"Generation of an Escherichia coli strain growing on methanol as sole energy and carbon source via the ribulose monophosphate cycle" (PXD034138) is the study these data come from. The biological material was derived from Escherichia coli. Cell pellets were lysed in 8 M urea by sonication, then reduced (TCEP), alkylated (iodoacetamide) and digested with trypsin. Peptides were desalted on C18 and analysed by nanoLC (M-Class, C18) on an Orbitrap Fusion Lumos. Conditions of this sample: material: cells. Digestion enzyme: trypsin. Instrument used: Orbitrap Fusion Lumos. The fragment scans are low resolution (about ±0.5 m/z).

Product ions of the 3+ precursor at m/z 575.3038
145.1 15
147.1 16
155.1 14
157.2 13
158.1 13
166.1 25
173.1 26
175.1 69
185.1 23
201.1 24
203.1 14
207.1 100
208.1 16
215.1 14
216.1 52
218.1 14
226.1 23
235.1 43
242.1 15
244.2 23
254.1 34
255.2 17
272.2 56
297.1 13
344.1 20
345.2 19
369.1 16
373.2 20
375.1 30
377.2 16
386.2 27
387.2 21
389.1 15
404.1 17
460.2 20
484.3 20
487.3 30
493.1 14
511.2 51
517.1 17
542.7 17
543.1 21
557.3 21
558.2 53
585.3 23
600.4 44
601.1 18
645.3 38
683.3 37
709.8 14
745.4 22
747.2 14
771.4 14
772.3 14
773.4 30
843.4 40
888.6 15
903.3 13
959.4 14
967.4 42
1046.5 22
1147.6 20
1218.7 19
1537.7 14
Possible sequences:
#1 AYASLATSADKGAVRDK (secure)
Modified residues: none
Theoretical neutral mass: 1722.8901 Da
Mass error: -0.3 ppm
Intensity explained: 27%
Cleavages seen: 11 of 16
Source protein: Dihydroxy-acid dehydratase (ilvD, Q8XAV1)
Taxon: Escherichia coli
Identified fragments:
- y1, 147.1
- y4, 517.1
- y6, 645.3
- y7, 773.4
- y8, 888.6
- y8(3+), 297.1
- y9, 959.4
- y10, 1046.5
- y11, 1147.6
- y12, 1218.7
- y14(2+), 709.8
- y15(2+), 745.4
- b2, 235.1
- y2-H2O, 244.2
- b4-H2O, 375.1
- a2, 207.1